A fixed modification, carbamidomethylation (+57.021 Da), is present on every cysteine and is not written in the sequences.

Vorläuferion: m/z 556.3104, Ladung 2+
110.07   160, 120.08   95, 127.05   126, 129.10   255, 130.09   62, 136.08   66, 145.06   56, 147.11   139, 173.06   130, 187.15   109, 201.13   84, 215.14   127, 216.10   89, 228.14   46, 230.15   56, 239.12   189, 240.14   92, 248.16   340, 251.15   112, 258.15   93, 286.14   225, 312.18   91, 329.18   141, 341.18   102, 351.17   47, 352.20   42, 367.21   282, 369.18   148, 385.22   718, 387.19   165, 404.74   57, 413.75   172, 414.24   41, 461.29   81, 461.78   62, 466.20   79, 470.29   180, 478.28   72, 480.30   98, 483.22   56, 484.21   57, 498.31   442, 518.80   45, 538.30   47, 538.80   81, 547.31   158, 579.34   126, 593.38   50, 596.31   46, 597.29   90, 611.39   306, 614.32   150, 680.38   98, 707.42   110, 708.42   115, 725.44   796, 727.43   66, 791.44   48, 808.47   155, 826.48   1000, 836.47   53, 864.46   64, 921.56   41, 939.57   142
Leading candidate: GDLTNLIHTK
Reliability: confident, 99%
Lower-ranked matches: none
Modifications: none | Elemental formula: C48H82N14O16 | Calculated monoisotopic mass: 1110.6033 Da | Explained intensity: 86% | Source protein: Adenosylhomocysteinase (AHCY, P23526) | Position in protein: 133-142 | Neutral mass: 1110.606 Da | Residues whose order the peaks leave open: G1-D2
What each peak is: [(110.07, "immonium H"), (129.10, "y1-H2O"), (130.09, "y1-NH3"), (145.06, "a2"), (147.11, "y1"), (173.06, "b2"), (187.15, "int. LT-CO"), (215.14, "int. LT"), (216.10, "int. TN"), (228.14, "int. NL"), (230.15, "y2-H2O"), (239.12, "int. HT"), (248.16, "y2"), (251.15, "int. IH"), (258.15, "a3"), (286.14, "b3"), (329.18, "int. LTN"), (352.20, "int. IHT"), (367.21, "y3-H2O"), (369.18, "b4-H2O"), (385.22, "y3"), (387.19, "b4"), (404.74, "y7-H2O²⁺"), (413.75, "y7²⁺"), (461.29, "y8-H2O²⁺"), (470.29, "y8²⁺"), (478.28, "int. NLIH"), (480.30, "y4-H2O"), (483.22, "b5-H2O"), (484.21, "b5-NH3"), (498.31, "y4"), (518.80, "y9-H2O²⁺"), (547.31, "precursor-H2O²⁺"), (593.38, "y5-H2O"), (596.31, "b6-H2O"), (597.29, "b6-NH3"), (611.39, "y5"), (614.32, "b6"), (707.42, "y6-H2O"), (708.42, "y6-NH3"), (725.44, "y6"), (808.47, "y7-H2O"), (826.48, "y7"), (836.47, "a8"), (864.46, "b8"), (921.56, "y8-H2O"), (939.57, "y8")]

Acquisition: Taxon: Homo sapiens. Fragmentation mode: HCD.